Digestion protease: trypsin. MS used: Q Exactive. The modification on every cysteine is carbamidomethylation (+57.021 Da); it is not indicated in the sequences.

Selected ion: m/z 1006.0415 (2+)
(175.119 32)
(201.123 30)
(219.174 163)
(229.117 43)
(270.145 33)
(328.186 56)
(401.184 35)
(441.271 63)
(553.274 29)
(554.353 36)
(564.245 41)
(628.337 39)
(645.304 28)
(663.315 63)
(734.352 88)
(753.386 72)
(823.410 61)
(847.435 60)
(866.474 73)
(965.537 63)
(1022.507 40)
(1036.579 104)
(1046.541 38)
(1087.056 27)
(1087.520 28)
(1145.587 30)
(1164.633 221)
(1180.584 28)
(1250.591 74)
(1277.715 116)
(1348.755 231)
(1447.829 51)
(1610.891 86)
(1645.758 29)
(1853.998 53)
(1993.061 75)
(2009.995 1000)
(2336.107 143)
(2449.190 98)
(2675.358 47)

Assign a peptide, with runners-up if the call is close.
  TPAMYVAIQAVLSLYASGR (prob. 99%)

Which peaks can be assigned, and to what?
y1 = 175.119, y5 = 553.274, y7 = 753.386, y8 = 866.474, y9 = 965.537, y10 = 1036.579, y11 = 1164.633, y12 = 1277.715, y13 = 1348.755, y14 = 1447.829, y15 = 1610.891, b3 = 270.145, b4 = 401.184, b5 = 564.245, b6 = 663.315, b7 = 734.352, b8 = 847.435, b10 = 1046.541, b11 = 1145.587, b6-H2O = 645.304, int. LS = 201.123